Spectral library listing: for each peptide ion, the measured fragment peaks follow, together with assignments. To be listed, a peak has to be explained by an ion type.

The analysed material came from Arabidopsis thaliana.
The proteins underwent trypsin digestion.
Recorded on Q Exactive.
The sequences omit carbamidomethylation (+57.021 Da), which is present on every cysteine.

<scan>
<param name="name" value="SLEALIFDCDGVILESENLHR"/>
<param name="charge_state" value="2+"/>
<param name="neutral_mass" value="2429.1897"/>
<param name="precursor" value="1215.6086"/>
<x>1916.931 1803.852 1786.801 1785.825 1656.771 1639.741 1541.751 1381.713 1320.617 1266.685 1209.667 1110.597 1092.578 997.512 902.421 884.426 774.444 755.383 668.346 627.378 609.368 599.375 539.307 514.290 496.279 489.270 486.295 427.256 425.260 401.205 383.194 330.167 314.172 312.183 298.212 296.161 201.124 201.089 185.129 175.120 173.129 120.081</x>
<abundance>33 100 8 6 50 4 45 22 3 62 9 55 3 61 5 37 3 45 8 20 15 6 19 73 52 3 27 8 8 88 36 36 16 14 5 5 39 12 6 28 27 5</abundance>
<annotation>"y16" "y15" "y15-NH3" "y15-H2O" "y14" "y14-NH3" "y13" "y12" "b12" "y11" "y10" "y9" "y9-H2O" "y8" "y15++" "y7" "b7" "y6" "y5" "b6" "b6-H2O" "a6" "y4" "b5" "b5-H2O" "int. LIFD" "a5" "int. LEAL" "y3" "b4" "b4-H2O" "b3" "int. LEA" "y2" "int. ALI" "int. LEA-H2O" "b2" "int. EA" "int. AL" "y1" "a2" "imm F"</annotation>
</scan>
Probability correct: 99%

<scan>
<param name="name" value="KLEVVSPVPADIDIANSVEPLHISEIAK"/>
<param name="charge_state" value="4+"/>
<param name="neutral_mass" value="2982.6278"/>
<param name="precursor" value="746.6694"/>
<x>1507.816 1436.765 1419.747 1363.753 1322.739 1235.711 1136.639 1135.637 1066.580 1007.594 982.516 868.466 852.523 834.505 824.529 797.448 754.415 753.451 718.893 711.383 660.392 656.403 638.392 569.365 559.818 547.312 512.238 504.302 470.294 399.232 397.209 377.229 371.226 344.145 314.175 284.160 284.126 229.119 218.152 201.125 185.129 169.098 147.114 141.103 129.103</x>
<abundance>7 13 5 7 13 7 40 19 17 66 13 6 100 7 16 16 26 8 7 15 13 56 43 16 7 17 53 17 14 5 16 4 4 13 5 6 65 16 13 20 4 19 7 14 17</abundance>
<annotation>"y14" "y13" "y13-NH3" "b13" "y12" "y11" "y10" "b11" "y20++" "y9" "y18++" "y16++" "b8" "b8-H2O" "a8" "y7" "y14++" "b7" "y13++" "y20+++" "y6" "b6" "b6-H2O" "b5" "b11-NH3++" "y5" "int. PADID" "y9++" "b4" "y7++" "int. PADI" "b7++" "b3" "int. DID" "int. EIA" "int. VSP" "int. PAD" "int. EV" "y2" "y2-NH3" "int. IA" "int. PA" "y1" "int. PA-CO" "y1-H2O"</annotation>
</scan>
Probability correct: 99%